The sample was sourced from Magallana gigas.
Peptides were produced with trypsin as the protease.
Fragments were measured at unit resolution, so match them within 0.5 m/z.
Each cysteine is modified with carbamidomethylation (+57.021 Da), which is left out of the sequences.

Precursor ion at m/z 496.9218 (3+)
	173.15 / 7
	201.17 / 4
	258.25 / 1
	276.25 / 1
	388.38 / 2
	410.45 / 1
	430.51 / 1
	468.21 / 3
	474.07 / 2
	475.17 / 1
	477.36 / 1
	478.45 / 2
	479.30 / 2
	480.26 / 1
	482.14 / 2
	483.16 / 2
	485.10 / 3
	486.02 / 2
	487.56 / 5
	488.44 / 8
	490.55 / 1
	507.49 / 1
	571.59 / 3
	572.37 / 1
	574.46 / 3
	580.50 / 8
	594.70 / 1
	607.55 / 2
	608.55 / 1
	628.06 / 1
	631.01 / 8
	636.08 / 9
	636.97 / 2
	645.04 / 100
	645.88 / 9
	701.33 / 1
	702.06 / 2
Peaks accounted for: 580.50 y9^2; 645.04 y10^2 +E; 468.21 y11^3 +L; 201.17 b2 +SL; 636.08 y10-H2O^2; 173.15 a2
Call: SLEQQQKELEEK
P(correct): 99%
Mods: none; Calculated monoisotopic mass: 1487.7468 Da; Error: -2.1 ppm; Share of listed intensity explained: 64%; Bonds covered: 3 of 11; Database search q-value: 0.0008; Observed mass: 1487.744 Da